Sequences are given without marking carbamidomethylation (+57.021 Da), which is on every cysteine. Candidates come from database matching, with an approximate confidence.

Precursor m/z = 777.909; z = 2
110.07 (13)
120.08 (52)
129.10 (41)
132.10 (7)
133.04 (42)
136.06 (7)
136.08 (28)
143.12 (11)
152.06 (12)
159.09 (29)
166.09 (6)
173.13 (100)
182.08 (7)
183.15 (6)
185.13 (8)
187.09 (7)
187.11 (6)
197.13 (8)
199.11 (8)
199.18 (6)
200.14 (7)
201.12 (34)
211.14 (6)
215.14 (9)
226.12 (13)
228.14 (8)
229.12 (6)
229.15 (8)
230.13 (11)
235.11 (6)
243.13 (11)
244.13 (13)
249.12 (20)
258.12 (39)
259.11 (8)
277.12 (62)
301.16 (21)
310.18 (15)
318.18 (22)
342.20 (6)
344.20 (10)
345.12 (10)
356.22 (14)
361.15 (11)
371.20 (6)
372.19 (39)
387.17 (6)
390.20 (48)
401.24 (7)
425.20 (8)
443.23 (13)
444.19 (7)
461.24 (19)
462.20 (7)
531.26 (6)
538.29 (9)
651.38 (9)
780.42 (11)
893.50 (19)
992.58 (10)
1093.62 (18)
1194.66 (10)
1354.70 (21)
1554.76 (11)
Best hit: SICTTVLELLDKY [99%]
Mods: only the fixed ones | Formula: C69H115N15O23S | Theoretical neutral mass: 1553.8011 Da | Intensity explained: 36% | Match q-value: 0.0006 | Protein match: 14-3-3 protein theta (Ywhaq, P68254) | Precursor neutral mass: 1553.803 Da | Peptide ends: one end was not made by the enzyme | Order taken from the database: S1-I2
Annotation:
| m/z | ion |
|---|---|
| 133.04 | imm C(cam) |
| 136.08 | imm Y |
| 173.13 | a2 |
| 182.08 | y1 |
| 201.12 | b2 |
| 310.18 | y2 |
| 342.20 | internal VLE |
| 356.22 | internal LEL |
| 361.15 | b3 |
| 425.20 | y3 |
| 444.19 | b4-H2O |
| 462.20 | b4 |
| 538.29 | y4 |
| 651.38 | y5 |
| 780.42 | y6 |
| 893.50 | y7 |
| 992.58 | y8 |
| 1093.62 | y9 |
| 1194.66 | y10 |
| 1354.70 | y11 |

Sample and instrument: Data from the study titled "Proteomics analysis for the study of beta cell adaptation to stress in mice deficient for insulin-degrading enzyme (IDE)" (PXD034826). Sampled organism(s): Mus musculus. Experimental condition: strain: NOD; material: pancreatic islets. For digestion, trypsin was used. The peptides were measured on timsTOF. The peak lists were processed by MaxQuant, which moves fragments of known charge to their 1+ m/z.